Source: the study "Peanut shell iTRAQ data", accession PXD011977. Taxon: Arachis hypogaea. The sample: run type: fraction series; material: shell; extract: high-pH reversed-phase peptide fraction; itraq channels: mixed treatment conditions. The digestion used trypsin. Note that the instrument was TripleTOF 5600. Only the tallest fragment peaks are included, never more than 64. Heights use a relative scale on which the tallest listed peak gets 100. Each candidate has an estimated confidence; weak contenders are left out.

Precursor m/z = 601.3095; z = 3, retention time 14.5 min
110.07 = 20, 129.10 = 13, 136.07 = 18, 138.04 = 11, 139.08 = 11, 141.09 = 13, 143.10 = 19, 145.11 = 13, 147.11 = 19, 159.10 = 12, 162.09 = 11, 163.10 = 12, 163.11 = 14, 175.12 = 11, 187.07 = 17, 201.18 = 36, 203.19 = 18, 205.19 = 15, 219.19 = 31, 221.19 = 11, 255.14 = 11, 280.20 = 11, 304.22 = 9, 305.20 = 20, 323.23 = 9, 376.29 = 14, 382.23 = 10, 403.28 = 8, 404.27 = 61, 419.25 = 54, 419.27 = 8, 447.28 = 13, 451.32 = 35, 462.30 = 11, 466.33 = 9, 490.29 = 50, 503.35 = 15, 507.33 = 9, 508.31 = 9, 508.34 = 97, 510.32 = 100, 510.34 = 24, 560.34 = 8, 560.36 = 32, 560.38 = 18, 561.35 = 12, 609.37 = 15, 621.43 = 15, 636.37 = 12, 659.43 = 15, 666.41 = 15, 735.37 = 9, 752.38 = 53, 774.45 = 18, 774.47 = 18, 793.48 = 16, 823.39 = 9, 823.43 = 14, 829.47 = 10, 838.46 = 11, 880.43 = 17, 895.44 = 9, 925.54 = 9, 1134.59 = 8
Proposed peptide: [iTRAQ8plex]-NAFDAGEDGLGK[iTRAQ8plex] - 99%
Chemical formula: C64[13C]14H124N20[15N]2O26
Calculated mass: 1800.9468 Da
Error: -22.2 ppm
Cleavages seen: 9 of 11
Measured neutral mass: 1800.907 Da
Peak identities:
419.25 b1
451.32 y1
462.30 a2
490.29 b2
508.34 y2
609.37 a3
621.43 y3
735.37 b4-NH3
752.38 b4
793.48 y5
823.43 b5
880.43 b6